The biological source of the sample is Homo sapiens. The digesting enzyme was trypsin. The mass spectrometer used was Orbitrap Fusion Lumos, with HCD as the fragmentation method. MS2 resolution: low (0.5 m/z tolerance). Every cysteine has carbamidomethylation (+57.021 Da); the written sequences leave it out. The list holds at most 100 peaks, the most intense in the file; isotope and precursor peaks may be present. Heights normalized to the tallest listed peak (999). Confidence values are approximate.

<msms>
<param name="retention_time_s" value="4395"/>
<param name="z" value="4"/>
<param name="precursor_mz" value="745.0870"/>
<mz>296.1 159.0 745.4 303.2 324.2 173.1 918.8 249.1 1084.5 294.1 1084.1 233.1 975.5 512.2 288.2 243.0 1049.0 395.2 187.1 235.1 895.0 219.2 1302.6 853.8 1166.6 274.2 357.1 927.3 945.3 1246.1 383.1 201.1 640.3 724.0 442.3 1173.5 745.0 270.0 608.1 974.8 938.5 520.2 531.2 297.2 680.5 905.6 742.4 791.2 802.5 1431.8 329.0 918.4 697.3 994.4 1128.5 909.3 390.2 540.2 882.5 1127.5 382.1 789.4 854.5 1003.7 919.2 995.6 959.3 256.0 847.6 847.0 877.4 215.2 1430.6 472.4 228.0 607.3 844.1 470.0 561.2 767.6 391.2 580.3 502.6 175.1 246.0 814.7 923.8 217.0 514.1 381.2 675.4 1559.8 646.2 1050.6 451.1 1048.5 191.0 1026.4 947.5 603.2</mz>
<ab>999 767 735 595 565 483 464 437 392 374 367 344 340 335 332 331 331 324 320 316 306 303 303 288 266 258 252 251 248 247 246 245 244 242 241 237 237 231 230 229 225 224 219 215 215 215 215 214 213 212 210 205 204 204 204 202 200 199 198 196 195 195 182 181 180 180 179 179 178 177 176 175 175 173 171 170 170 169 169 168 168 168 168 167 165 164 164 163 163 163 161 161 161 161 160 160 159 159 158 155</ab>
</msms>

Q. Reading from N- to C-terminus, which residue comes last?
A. Lysine (K)

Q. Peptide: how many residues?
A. Its length is 24 residues.

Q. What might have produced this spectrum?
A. TGESLCYAFIEFEKEEDCEKAFFK, firm, 99%

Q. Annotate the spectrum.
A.
m/z 159.0: b2
m/z 270.0: b3-18
m/z 288.2: b3
m/z 294.1: y2
m/z 357.1: b4-18
m/z 512.2: y4
m/z 640.3: y5
m/z 853.8: y13(2+)
m/z 918.8: y14(2+)
m/z 974.8: y15(2+)
m/z 1049.0: y16(2+)
m/z 1084.1: y17(2+)
m/z 1173.5: y9
m/z 1302.6: y10
m/z 1430.6: y11
m/z 1559.8: y12

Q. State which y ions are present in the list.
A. y2, y4, y5, y9, y10, y11, y12, y13, y14, y15, y16 and y17.

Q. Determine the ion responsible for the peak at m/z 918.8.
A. The ion y14(2+) accounts for m/z 918.8: the last 14 residues (EFEKEEDCEKAFFK), charge 2+.